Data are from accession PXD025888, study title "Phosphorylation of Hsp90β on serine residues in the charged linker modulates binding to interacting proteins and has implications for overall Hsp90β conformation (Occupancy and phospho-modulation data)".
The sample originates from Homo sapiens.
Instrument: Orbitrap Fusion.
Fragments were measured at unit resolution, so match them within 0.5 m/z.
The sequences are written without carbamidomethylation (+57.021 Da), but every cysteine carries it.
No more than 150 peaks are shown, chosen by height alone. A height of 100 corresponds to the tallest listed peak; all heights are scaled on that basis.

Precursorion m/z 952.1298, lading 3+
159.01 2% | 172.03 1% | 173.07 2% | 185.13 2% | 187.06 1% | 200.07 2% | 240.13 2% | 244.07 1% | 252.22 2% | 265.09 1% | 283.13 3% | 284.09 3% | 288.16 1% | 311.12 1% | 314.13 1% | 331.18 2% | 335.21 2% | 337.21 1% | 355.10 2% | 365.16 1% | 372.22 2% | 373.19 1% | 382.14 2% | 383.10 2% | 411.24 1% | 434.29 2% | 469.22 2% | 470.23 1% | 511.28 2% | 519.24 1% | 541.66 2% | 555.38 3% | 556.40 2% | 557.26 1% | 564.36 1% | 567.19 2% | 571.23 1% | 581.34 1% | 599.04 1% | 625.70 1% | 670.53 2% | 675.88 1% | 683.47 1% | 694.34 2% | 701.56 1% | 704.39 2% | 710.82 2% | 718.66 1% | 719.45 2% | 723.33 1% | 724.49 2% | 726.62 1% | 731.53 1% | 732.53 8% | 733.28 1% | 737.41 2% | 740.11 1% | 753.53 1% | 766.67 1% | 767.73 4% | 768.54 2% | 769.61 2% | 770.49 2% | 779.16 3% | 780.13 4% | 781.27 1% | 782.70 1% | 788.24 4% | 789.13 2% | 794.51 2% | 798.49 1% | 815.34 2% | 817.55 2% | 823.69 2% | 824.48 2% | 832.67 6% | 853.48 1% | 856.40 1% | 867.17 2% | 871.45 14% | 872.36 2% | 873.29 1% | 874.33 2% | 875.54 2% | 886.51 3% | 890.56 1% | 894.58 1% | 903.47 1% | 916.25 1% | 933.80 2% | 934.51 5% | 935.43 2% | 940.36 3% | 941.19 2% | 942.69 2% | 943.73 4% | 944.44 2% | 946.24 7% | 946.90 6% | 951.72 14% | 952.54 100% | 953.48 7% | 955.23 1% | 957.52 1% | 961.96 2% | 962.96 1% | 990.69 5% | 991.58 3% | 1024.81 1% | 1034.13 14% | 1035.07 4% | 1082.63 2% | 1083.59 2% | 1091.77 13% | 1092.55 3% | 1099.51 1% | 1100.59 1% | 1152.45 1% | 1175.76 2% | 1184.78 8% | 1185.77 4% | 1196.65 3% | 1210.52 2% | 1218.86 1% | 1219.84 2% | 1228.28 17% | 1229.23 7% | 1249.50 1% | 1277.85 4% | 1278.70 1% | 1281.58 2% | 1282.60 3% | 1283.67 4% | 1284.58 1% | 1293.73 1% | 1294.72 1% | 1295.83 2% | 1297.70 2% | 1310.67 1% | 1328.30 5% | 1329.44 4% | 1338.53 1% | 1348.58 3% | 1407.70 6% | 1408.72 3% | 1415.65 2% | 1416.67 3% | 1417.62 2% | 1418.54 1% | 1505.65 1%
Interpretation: QATVSWDSGGSDEAPPK[Label:13C(6)15N(2)]PSR[Label:13C(6)15N(4)]PGYPSPR[Label:13C(6)15N(4)]
Match confidence: 99%
Competing matches: none close
Molecular formula: C104[13C]18H184N26[15N]10O42; Theoretical neutral mass: 2853.3676 Da; Precursor error: -0.0 ppm; Matched intensity: 22%; Cleavages seen: 12 of 26; From protein: Focal adhesion kinase 1 (PTK2, Q05397)
Fragment matches: 1228.28 (y23++); 1034.13 (y20++); 1091.77 (y21++); 732.53 (y13++); 1184.78 (y22++); 946.24 (parent-H2O+++); 832.67 (y15++); 1328.30 (y25++); 990.69 (y19++); 788.24 (b7); 1277.85 (y24++); 283.13 (b3-H2O); 961.96 (y18++); 933.80 (y17++); 185.13 (y1); 469.22 (b5-H2O); 789.13 (b7 13C); 159.01 (immonium W); 200.07 (b2); 172.03 (a2); 265.09 (y2-NH3)